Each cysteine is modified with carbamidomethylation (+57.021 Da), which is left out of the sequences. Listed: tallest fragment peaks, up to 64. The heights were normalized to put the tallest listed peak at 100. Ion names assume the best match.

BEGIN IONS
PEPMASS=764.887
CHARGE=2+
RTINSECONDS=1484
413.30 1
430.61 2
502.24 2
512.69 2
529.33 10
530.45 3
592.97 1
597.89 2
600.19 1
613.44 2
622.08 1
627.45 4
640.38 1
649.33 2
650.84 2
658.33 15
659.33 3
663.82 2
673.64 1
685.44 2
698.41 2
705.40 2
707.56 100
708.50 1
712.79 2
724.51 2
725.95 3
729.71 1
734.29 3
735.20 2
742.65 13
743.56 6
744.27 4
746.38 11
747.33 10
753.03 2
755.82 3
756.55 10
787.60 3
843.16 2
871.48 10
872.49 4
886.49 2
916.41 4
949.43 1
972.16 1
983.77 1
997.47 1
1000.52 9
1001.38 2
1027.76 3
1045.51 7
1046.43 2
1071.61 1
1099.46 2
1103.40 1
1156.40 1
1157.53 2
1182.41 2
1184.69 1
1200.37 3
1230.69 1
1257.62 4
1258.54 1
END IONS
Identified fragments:
* 529.33 = y5
* 658.33 = y6
* 916.41 = y8
* 1045.51 = y9
* 707.56 = y12^2+
* 871.48 = b7
* 1000.52 = b8
* 1257.62 = b11
* 698.41 = y12-18^2+
* 755.82 = parent-18^2+
* 530.45 = y5 13C
* 659.33 = y6 13C
* 872.49 = b7 13C
* 1001.38 = b8 13C
* 1046.43 = y9 13C
* 1258.54 = b11 13C
Interpretation: DVLREEEEVTGPR - 0.99
Modified residues: none
Molecular formula: C63H105N19O25
Intensity explained: 58%
Bond coverage: 6 of 12
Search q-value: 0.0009
Precursor neutral mass: 1527.759 Da
Order not shown by the fragments: V2-R4, V9-G11, P12-R13

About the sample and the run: Sampled organism(s): Trypanosoma brucei. Sample details: material: cell lysate; treatment: affinity pull-down with TbUMSBP2 bait; extract: high-salt eluate, SDS-PAGE gel band, tryptic digest. Proteins were subjected to digestion with trypsin. Spectra were recorded on LTQ Orbitrap using CID fragmentation. Fragments were measured at unit resolution, so match them within 0.5 m/z.